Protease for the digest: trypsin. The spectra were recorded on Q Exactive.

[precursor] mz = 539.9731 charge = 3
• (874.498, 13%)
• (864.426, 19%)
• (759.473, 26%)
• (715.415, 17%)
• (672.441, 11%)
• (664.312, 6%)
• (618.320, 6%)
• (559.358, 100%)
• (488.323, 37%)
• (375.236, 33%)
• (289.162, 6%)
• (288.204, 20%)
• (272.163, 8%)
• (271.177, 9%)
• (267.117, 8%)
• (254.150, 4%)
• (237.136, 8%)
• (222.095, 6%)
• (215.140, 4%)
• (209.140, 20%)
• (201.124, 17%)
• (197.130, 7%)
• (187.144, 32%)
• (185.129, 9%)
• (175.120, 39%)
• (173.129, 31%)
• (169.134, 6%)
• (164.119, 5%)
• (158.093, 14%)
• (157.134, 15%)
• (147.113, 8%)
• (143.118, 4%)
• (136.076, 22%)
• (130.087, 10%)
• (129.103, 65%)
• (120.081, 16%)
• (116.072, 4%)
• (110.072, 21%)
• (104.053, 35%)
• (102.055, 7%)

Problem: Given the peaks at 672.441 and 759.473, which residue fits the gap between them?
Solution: The gap equals 87.032 and corresponds to serine (S), which has a residue mass of 87.032.

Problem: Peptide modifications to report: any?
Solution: The answer is no.

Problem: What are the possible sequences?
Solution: MKKNELDSIALSIR
Match probability: 0.98
Also possible: none

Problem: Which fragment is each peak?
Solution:
559.358	y5
175.120	y1
488.323	y4
104.053	immonium M
375.236	y3
173.129	int. SI-CO
759.473	y7
288.204	y2
201.124	int. SI
157.134	int. IA-CO
158.093	y1-NH3
874.498	y8
672.441	y6
271.177	y2-NH3
185.129	int. IA
272.163	int. SIA
102.055	immonium E
254.150	int. SIA-H2O

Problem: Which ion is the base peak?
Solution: What appears at m/z 559.358 is y5, namely the last 5 residues (ALSIR), charge 1+.

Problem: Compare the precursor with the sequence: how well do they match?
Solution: Calc. m/z 539.9713, error +3.4 ppm.

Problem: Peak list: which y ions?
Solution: y1, y2, y3, y4, y5, y6, y7 and y8.

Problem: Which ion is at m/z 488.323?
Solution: m/z 488.323 represents y4, namely the last 4 residues (LSIR), charge 1+.